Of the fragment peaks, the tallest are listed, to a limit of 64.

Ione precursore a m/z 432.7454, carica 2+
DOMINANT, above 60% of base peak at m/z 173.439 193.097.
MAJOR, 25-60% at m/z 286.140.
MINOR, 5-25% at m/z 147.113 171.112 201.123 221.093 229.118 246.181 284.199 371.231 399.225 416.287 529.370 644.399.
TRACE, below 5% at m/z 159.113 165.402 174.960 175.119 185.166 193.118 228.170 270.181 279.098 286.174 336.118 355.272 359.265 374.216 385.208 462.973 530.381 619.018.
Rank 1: GYDIGLVK [99%]
Formula: C40H65N9O12; Share of listed intensity explained: 73%; Bond coverage: 6 of 7; Source protein: tRNA uridine 5-carboxymethylaminomethyl modification enzyme MnmG (mnmG, Q181S8); Order not fixed by the main ion series: G1-Y2
Fragment ions: 147.113 (y1), 171.112 (int IG), 193.097 (a2), 201.123 (int DI-CO), 221.093 (b2), 228.170 (y2-H2O), 229.118 (int DI), 246.181 (y2), 270.181 (int GLV), 279.098 (int YD), 284.199 (int IGL), 286.140 (int DIG), 336.118 (b3), 359.265 (y3), 399.225 (int DIGL), 416.287 (y4), 529.370 (y5), 644.399 (y6)

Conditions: The analysed material came from Clostridioides difficile 630. Sample conditions: strain: 630; material: cell lysate; extract: RNA-bait pull-down eluate (streptavidin beads). Digest: trypsin. Instrument used: Orbitrap Fusion. Fragmentation used: HCD.